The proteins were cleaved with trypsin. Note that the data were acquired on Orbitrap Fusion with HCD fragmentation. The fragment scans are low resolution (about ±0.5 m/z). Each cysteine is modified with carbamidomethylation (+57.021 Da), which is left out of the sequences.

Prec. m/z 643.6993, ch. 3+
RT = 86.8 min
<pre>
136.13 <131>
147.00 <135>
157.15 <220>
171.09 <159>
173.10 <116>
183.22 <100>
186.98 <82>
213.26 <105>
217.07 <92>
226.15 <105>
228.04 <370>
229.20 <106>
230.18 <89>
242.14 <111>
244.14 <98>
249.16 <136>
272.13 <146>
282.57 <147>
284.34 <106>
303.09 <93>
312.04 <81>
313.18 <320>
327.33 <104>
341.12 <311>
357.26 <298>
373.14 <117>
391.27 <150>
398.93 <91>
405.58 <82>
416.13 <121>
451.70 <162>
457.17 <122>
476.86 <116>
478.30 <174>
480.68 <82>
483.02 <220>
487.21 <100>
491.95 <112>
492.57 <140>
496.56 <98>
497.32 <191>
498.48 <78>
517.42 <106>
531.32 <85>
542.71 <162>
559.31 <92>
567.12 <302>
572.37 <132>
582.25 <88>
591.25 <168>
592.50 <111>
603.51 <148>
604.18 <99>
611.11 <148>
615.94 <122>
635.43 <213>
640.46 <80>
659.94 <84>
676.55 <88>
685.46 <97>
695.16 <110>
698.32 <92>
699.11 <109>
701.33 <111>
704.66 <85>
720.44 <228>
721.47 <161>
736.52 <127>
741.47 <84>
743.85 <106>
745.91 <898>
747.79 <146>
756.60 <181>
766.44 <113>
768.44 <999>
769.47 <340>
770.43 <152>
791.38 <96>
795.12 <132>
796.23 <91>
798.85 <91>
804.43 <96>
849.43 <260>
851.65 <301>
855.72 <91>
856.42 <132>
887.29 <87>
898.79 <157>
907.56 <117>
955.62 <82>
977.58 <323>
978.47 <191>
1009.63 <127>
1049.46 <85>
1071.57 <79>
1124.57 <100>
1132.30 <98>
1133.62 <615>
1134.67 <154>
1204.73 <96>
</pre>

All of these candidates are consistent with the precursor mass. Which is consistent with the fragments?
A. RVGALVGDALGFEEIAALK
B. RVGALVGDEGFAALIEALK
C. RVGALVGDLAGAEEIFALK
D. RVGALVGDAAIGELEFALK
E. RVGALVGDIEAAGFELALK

C, RVGALVGDLAGAEEIFALK. Count of matched b and y ions: 11 for A, 9 for B, 15 for C, 11 for D and 10 for E.

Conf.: 0.99
Peak labels: 478.30 is y4; 720.44 is y6; 849.43 is y7; 977.58 is y9; 887.29 is y18++; 313.18 is b3; 497.32 is b5; 249.16 is b5++; 327.33 is b7++; 768.44 is b8; 476.86 is b10++; 1009.63 is b11; 242.14 is y2-H2O; 635.43 is b7-H2O; 228.04 is a2; 498.48 is b5 isotope; 769.47 is b8 isotope; 978.47 is y9 isotope